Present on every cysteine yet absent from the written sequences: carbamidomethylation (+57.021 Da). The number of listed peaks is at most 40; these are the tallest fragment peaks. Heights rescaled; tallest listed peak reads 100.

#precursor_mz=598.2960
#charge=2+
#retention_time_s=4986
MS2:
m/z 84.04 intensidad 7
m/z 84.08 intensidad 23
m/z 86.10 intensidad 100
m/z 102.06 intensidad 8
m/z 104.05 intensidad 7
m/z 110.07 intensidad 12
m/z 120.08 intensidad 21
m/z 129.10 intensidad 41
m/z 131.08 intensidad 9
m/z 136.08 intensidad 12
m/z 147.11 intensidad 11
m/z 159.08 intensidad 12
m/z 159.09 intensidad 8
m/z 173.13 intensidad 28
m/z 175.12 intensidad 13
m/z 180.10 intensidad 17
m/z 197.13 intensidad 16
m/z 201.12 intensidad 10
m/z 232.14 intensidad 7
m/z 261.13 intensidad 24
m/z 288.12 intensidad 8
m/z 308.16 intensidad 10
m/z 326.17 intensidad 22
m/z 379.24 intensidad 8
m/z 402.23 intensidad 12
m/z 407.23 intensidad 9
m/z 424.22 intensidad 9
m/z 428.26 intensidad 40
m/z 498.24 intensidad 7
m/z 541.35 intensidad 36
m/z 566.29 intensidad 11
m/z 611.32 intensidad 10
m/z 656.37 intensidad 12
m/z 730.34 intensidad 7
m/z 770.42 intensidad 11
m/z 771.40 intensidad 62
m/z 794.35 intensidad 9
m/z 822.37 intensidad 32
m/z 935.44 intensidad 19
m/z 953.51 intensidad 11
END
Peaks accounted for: 147.11: y1+ +K, 402.23: y4+ +PTG, 822.37: y7+ +PWD(+21.98), 935.44: y8+ +L, 261.13: b2+ +IM(+15.99), 794.35: b6+, 129.10: y1-H2O+, 197.13: b2-CH4SO+, 566.29: p-CH4SO++, 84.08: immonium K-NH3, 86.10: immonium L/I, 104.05: immonium M, 159.09: immonium W
Best candidate: IM(+15.99)LPWDPTGK and a sodium ion in place of a proton (+21.982 Da), position not fixed by the fragments
ID confidence: 40%
Also possible: none close
Observed mass: 1194.577 Da

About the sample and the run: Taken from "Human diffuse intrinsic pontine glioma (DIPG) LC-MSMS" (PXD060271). Taxon: Homo sapiens. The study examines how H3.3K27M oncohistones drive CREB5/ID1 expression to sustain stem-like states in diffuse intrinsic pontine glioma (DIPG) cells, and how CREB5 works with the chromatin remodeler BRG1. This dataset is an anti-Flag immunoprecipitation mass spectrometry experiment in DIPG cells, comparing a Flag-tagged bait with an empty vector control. Proteins were proteolysed with trypsin. Instrument: Q Exactive HF (fragmentation by HCD).